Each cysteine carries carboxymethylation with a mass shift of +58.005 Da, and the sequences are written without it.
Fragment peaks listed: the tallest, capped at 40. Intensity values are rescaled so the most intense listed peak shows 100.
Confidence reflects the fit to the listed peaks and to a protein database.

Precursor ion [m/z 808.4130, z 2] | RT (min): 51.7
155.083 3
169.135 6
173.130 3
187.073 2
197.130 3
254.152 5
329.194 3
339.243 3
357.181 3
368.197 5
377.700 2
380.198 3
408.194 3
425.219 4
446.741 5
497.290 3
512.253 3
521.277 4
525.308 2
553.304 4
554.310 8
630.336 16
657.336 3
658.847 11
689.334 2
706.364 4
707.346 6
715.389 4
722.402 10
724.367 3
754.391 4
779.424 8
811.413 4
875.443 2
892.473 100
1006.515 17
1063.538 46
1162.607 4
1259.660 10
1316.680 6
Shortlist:
* GELGPVGNP(+15.99)GPAGPAGPR (good)
Molecular formula: C69H110N22O23 | Calculated monoisotopic mass: 1614.8114 Da | Precursor mass error: +0.0 ppm | Cleavages seen: 12 of 17 | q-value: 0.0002 | Protein's organism: Sus scrofa | Measured neutral mass: 1614.811 Da | Residues whose order the peaks leave open: G1-E2, P11-A12, P14-A15, G16-R18
Fragment ions:
155.083 3 GP internal
169.135 6 PV-CO internal
173.130 3 ?
187.073 2 b2
197.130 3 PV internal
254.152 5 GPV internal
329.194 3 y3
339.243 3 ?
357.181 3 b4
368.197 5 PVGN internal
377.700 2 ?
380.198 3 ?
408.194 3 ?
425.219 4 ?
446.741 5 y10^2
497.290 3 y5
512.253 3 ?
521.277 4 ?
525.308 2 a6
553.304 4 b6
554.310 8 y6
630.336 16 y14^2
657.336 3 ?
658.847 11 y15^2
689.334 2 ?
706.364 4 b8-H2O
707.346 6 b8-NH3
715.389 4 y16^2
722.402 10 y8
724.367 3 b8
754.391 4 ?
779.424 8 y9
811.413 4 ?
875.443 2 y10-NH3
892.473 100 y10
1006.515 17 y11
1063.538 46 y12
1162.607 4 y13
1259.660 10 y14
1316.680 6 y15

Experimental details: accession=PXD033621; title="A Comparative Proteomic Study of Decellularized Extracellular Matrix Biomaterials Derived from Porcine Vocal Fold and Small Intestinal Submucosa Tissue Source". Material from Sus scrofa was analysed. Sample details: material: small intestinal submucosa; treatment: decellularized (commercial). Proteins were proteolysed with trypsin. Spectra from Orbitrap Fusion.